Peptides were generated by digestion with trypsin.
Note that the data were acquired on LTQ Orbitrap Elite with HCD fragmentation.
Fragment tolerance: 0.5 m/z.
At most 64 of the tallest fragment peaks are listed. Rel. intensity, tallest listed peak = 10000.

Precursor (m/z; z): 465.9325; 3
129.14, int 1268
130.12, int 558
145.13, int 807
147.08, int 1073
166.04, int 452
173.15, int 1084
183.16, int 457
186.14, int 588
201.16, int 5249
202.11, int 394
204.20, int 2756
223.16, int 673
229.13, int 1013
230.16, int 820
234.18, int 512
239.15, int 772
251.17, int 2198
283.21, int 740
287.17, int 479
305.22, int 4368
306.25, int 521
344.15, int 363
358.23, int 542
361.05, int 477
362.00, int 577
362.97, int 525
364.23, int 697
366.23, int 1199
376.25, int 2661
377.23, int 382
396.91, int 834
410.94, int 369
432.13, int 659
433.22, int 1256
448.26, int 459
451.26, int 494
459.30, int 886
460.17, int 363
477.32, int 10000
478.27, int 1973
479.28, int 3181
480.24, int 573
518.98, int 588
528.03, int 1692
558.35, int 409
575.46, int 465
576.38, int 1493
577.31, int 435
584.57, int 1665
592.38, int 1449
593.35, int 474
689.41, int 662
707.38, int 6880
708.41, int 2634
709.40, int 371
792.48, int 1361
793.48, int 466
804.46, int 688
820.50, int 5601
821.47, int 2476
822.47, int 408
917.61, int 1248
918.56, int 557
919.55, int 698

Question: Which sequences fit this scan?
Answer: DLLHLDLVTATGK
Probability: 0.99

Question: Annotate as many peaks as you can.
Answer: 129.14 is y1-H2O; 147.08 is y1; 186.14 is y2-H2O; 201.16 is a2; 204.20 is y2; 229.13 is b2; 239.15 is y5++; 287.17 is y3-H2O; 305.22 is y3; 358.23 is y4-H2O; 376.25 is y4; 377.23 is y4 isotope; 410.94 is b7++; 459.30 is y9++ or y5-H2O; 477.32 is y5; 478.27 is y5 isotope; 479.28 is b4; 480.24 is b4 isotope; 528.03 is y10++; 558.35 is y6-H2O; 576.38 is y6; 577.31 is y6 isotope; 584.57 is y11++; 592.38 is b5; 593.35 is b5 isotope; 707.38 is b6; 708.41 is b6 isotope; 804.46 is y8; 820.50 is b7; 821.47 is b7 isotope; 917.61 is y9; 918.56 is y9 isotope; 919.55 is b8